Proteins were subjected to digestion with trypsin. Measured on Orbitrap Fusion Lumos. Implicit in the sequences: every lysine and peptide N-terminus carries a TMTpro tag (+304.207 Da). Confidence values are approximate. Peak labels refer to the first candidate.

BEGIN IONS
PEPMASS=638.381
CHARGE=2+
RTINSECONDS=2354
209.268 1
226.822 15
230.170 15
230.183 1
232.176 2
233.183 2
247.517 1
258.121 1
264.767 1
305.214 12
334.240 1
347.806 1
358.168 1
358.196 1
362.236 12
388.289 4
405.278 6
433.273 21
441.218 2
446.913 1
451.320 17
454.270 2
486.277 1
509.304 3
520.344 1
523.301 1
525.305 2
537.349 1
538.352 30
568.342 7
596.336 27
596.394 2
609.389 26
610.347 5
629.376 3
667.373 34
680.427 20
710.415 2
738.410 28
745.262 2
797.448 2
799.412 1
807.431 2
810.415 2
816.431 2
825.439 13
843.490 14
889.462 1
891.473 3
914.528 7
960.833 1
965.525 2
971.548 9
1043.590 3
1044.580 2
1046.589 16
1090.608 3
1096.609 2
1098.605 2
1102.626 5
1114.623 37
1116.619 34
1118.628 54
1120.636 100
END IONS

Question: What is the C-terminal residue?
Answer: K (lysine).

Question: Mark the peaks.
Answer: 451.320 = y1 | 538.352 = y2 | 609.389 = y3 | 680.427 = y4 | 843.490 = y5 | 914.528 = y6 | 362.236 = b1 | 433.273 = b2 | 596.336 = b3 | 667.373 = b4 | 738.410 = b5 | 825.439 = b6 | 520.344 = y2-H2O | 807.431 = b6-H2O | 334.240 = a1 | 405.278 = a2 | 568.342 = a3 | 710.415 = a5 | 797.448 = a6 | 629.376 = prec-H2O++ | 305.214 = cleaved tag

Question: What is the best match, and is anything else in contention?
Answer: GAYAASK - firm, 99%